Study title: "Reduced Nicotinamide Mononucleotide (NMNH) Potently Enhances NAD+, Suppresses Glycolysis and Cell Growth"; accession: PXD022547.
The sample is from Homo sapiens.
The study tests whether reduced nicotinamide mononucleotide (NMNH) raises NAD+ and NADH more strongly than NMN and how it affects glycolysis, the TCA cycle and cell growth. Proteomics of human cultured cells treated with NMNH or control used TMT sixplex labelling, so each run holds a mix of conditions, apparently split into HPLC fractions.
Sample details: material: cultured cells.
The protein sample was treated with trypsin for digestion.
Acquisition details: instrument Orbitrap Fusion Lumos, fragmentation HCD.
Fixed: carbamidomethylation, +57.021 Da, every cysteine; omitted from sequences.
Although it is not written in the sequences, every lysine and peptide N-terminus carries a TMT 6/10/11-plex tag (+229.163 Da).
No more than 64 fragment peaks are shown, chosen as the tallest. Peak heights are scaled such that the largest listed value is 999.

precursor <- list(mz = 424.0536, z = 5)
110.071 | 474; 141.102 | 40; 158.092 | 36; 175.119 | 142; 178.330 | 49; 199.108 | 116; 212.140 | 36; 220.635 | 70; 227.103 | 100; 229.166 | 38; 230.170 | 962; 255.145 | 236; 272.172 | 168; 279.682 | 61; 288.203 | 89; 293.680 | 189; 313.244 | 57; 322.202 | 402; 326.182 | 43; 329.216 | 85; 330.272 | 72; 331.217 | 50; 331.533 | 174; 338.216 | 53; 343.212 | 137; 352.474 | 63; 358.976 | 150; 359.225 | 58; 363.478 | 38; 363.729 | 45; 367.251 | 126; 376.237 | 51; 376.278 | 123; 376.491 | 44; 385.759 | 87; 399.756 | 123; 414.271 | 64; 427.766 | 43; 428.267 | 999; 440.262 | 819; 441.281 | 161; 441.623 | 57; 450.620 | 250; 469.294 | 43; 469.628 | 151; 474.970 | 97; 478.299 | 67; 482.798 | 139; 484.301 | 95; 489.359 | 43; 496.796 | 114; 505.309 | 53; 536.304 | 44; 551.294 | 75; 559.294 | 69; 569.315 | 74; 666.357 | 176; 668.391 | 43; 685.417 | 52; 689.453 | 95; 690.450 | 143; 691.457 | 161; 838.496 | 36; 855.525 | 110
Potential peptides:
1. RAEVLGHKTPEPAPR, 99%
Elemental formula: C88[13C]8H160N26[15N]2O25
Theoretical neutral mass: 2115.2319 Da
Precursor mass error: -0.1 ppm
Explained intensity: 63%
Backbone bonds with an ion: 11 of 14
Source protein: Septin-9 (SEPTIN9, Q9UHD8)
Location: 134-148
Protein's organism: Homo sapiens
Measured neutral mass: 2115.232 Da
Order not shown by the fragments: R1-E3, P10-E11
Peak annotations: 175.119 [y1], 272.172 [y2], 343.212 [y3], 440.262 [y4], 220.635 [y4 2+], 666.357 [y6], 293.680 [b3 2+], 685.417 [b4], 399.756 [b5 2+], 855.525 [b6], 428.267 [b6 2+], 496.796 [b7 2+], 331.533 [b7 3+], 450.620 [b8 3+], 484.301 [b9 3+], 158.092 [y1-NH3], 255.145 [y2-NH3], 326.182 [y3-NH3], 551.294 [y5-H2O], 668.391 [b4-NH3], 838.496 [b6-NH3], 199.108 [internal-TP], 227.103 [internal-PE], 110.071 [immonium H], 230.170 [whole tag]